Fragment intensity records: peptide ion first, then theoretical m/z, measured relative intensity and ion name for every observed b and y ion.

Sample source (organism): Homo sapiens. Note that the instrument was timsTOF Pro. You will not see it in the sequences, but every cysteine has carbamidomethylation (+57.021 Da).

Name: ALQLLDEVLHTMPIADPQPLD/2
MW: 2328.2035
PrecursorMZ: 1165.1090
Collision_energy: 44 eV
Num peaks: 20
344.182 74 y3
426.271 20 b4
472.240 37 y4
539.355 57 b5
569.293 90 y5
654.382 51 b6
684.320 81 y6
755.357 44 y7
783.425 100 b7
868.441 35 y8
882.493 63 b8
965.494 70 y9
995.577 40 b9
1096.534 31 y10
1132.636 21 b10
1233.684 40 b11
1334.641 32 y12
1364.724 68 b12
1574.861 26 b14
1645.898 30 b15

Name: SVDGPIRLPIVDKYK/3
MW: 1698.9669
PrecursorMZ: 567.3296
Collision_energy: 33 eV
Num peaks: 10
277.153 87 y4 2+
438.271 91 y3
553.298 80 y4
652.366 8 y5
699.927 100 y12 2+
725.394 58 b7
757.440 81 y13 2+
765.451 81 y6
806.975 59 y14 2+
862.503 19 y7

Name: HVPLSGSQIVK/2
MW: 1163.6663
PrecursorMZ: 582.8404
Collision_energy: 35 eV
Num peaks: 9
237.135 100 b2
574.356 29 y5
591.325 46 b6
631.377 20 y6
718.409 24 y7
806.416 48 b8
831.493 29 y8
928.546 80 y9
1027.615 35 y10

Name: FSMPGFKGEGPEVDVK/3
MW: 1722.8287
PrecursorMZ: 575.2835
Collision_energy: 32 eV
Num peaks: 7
235.108 86 b2
246.181 100 y2
361.208 73 y3
679.851 67 y13 2+
745.371 45 y14 2+
929.457 32 y9
1057.552 29 y10

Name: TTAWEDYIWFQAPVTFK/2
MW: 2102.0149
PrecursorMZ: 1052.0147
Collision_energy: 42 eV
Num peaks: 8
591.350 88 y5
662.387 75 y6
790.446 57 y7
867.352 57 b7
980.436 100 b8
1123.594 28 y9
1166.515 63 b9
1313.584 15 b10

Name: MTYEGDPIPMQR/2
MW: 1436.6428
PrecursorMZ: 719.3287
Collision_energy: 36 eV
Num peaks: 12
434.218 41 y3
525.201 59 b4
531.271 80 y4
697.250 54 b6
741.408 89 y6
794.303 17 b7
856.435 54 y7
907.387 59 b8
913.456 100 y8
1042.499 32 y9
1205.562 45 y10
1306.610 37 y11

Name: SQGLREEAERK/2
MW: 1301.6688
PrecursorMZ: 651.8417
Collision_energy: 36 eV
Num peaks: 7
216.098 64 b2
273.119 94 b3
386.203 95 b4
432.257 74 y3
917.480 100 y7
1030.564 60 y8
1087.585 30 y9